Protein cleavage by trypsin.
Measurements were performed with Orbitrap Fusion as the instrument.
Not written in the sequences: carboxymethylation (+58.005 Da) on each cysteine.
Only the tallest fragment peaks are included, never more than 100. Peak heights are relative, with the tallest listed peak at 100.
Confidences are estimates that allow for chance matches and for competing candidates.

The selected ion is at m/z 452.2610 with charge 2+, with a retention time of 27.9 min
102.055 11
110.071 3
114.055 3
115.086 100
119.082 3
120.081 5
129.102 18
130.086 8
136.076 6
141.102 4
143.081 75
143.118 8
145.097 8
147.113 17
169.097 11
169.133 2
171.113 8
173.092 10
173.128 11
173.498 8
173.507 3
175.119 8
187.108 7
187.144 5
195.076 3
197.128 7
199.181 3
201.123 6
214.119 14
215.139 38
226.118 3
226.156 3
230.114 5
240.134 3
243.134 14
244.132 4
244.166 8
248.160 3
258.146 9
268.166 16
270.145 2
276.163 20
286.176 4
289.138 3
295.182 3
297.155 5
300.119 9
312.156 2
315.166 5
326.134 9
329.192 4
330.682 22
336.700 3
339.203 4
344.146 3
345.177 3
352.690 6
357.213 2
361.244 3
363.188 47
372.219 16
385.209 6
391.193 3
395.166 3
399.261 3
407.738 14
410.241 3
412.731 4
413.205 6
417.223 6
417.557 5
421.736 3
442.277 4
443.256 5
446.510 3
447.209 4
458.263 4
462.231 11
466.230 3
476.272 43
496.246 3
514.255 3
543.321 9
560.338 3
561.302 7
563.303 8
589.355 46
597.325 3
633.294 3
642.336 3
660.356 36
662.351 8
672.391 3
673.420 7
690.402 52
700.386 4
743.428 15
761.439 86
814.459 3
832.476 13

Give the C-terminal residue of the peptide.
Lysine, K.

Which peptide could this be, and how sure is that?
1. AAATLLSEK [very strong, 99%]

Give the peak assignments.
Imm-E (102.055), a2 (115.086), y1-H2O (129.102), y1-NH3 (130.086), b2 (143.081), AT-CO internal (145.097), y1 (147.113), AT internal (173.092), LS-CO internal (173.128), TL-CO internal (187.144), TL-H2O internal (197.128), LS internal (201.123), b3 (214.119), TL internal (215.139), y2-H2O (258.146), y5-H2O 2+ (286.176), y5 2+ (295.182), b4-H2O (297.155), b4 (315.166), y6-H2O 2+ (336.700), y3-H2O (345.177), AATL internal (357.213), y3 (363.188), y7-H2O 2+ (372.219), ATLL internal (399.261), y8-H2O 2+ (407.738), b5-H2O (410.241), precursor-H2O 2+ (443.256), y4-H2O (458.263), y4 (476.272), y5 (589.355), y6-H2O (672.391), y6 (690.402), y7-H2O (743.428), y7 (761.439), y8-H2O (814.459), y8 (832.476)

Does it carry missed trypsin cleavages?
Missed sites: 0.

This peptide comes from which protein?
Anion exchange protein (SLC4A1, A0A8D0QBD2), residues 306 to 314 (shared; other genes: 1).

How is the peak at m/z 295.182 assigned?
m/z 295.182 is identified as y5 2+, representing the last 5 residues (LLSEK), charge 2+.